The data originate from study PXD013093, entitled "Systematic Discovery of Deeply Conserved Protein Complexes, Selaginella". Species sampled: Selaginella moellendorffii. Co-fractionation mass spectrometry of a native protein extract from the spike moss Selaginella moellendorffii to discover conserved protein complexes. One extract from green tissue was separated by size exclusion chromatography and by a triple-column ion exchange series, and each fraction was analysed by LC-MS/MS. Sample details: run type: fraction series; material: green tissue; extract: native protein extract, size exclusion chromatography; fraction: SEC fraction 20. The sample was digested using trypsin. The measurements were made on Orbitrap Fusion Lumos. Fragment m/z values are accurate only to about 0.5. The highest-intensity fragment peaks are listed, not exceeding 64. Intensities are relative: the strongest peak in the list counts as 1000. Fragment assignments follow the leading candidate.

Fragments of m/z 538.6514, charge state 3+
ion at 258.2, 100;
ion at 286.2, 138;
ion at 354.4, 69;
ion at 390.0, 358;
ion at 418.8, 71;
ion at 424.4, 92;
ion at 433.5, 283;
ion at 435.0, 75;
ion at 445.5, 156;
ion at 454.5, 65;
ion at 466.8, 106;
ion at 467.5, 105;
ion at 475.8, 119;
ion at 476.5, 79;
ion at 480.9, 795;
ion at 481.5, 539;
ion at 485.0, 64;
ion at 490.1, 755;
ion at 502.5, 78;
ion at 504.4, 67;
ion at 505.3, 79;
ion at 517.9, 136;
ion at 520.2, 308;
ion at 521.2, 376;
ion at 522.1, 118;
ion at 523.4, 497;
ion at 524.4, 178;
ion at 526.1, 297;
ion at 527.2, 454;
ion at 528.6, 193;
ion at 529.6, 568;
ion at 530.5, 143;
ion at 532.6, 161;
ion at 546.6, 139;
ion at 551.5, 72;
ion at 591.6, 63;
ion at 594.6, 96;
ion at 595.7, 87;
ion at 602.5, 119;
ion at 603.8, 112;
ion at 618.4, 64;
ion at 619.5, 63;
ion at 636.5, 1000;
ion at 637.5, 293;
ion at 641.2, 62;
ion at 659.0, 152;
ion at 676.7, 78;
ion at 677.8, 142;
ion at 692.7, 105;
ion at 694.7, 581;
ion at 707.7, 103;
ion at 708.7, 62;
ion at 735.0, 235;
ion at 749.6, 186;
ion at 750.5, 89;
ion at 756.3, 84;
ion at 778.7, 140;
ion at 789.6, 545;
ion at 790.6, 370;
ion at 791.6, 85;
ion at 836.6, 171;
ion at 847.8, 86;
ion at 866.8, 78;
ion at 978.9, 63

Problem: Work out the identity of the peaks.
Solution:
523.4	y4
636.5	y5
749.6	y6
836.6	y7
418.8	y7++
454.5	y8++
594.6	b6
354.4	b7++
778.7	b8
390.0	b8++
433.5	b9++
490.1	b10++
677.8	b13++
618.4	y5-H2O
445.5	y8-H2O++
692.7	y13-H2O++
424.4	b9-H2O++
546.6	b11++ or y10++
524.4	y4 isotope
637.5	y5 isotope
750.5	y6 isotope

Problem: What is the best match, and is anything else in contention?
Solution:
1. VLRPGALASILDFNK (0.99)

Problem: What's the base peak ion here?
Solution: m/z 636.5 corresponds to y5, i.e. the last 5 residues (LDFNK), charge 1+.

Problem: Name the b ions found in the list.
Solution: b6, b7, b8, b9, b10 and b13.